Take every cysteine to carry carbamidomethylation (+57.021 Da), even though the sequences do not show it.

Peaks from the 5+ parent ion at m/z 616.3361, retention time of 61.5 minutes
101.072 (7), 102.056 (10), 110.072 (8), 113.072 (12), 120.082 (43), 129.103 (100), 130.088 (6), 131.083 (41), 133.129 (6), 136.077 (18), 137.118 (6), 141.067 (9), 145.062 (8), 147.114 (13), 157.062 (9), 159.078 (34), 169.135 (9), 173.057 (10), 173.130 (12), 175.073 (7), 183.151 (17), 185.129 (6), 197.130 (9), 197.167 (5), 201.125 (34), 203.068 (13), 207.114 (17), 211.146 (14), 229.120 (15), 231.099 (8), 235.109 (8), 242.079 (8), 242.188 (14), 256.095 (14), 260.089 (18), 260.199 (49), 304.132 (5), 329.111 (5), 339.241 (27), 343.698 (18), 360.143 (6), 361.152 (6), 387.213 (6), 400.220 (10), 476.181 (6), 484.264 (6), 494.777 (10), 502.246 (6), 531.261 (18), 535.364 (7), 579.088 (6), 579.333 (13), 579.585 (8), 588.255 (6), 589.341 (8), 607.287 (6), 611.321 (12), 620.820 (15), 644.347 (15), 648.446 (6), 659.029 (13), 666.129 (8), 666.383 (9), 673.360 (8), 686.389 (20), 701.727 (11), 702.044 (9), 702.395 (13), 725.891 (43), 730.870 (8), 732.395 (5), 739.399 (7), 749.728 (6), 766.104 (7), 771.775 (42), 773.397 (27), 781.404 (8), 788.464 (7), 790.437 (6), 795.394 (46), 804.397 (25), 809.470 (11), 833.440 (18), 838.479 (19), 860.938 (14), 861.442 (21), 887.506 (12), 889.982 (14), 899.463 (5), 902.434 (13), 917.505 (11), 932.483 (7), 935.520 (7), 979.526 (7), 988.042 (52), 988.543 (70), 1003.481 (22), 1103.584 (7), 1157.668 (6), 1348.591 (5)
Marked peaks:
y1 147.11
y2 260.20
y6 589.34
y7 686.39
y7(2+) 343.70
y8(2+) 387.21
y10 988.54
y10(2+) 494.78
y12(2+) 620.82
y14(2+) 725.89
y14(3+) 484.26
y16(2+) 833.44
y17(2+) 889.98
y20(3+) 701.73
y22(3+) 771.78
y23(3+) 809.47
y24(3+) 838.48
y25(3+) 887.51
y27(3+) 935.52
b2 159.08
b11 1103.58
b19(2+) 988.04
b19(3+) 659.03
y1-H2O 129.10
y1-NH3 130.09
y2-H2O 242.19
y15-NH3(2+) 781.40
b2-H2O 141.07
b3-H2O 256.10
b19-NH3(2+) 979.53
a2 131.08
internal-GS 145.06
internal-PV-CO 169.14
internal-DG 173.06
internal-SL-CO 173.13
internal-SD-CO 175.07
internal-LP-CO 183.15
internal-PV 197.13
internal-SL 201.13
internal-SD 203.07
internal-SF-CO 207.11
internal-LP 211.15
internal-SF 235.11
internal-SDG-H2O 242.08
internal-SDG 260.09
internal-PLK 339.24
internal-SKSP 400.22
internal-PLKPV 535.36
internal-PLKPVI 648.45
immonium Q 101.07
immonium H 110.07
immonium F 120.08
Candidates, best first:
  ASDGSFSLPLKPVISQPIHDSKSPGASNLK, confident, 99%
PTMs: none
Precursor error: +8.0 ppm
Intensity explained: 66%
Source protein: Nuclear factor NF-kappa-B p100 subunit (NFKB2, Q00653)
Location: 200-229
Organism: Homo sapiens

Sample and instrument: The sample derives from Homo sapiens. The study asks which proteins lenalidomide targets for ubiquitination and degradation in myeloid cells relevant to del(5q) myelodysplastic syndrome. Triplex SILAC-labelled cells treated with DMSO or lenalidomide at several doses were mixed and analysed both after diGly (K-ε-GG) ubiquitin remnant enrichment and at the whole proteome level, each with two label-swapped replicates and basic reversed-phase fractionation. Sample details: extract: whole proteome; method: triplex SILAC (light/medium/heavy), basic reversed-phase fractionation, Q Exactive; silac mix: light DMSO, medium lenalidomide 1 uM, heavy lenalidomide 10 uM; fraction: 19. Enzymatic digestion was performed using trypsin. Fragmented using HCD.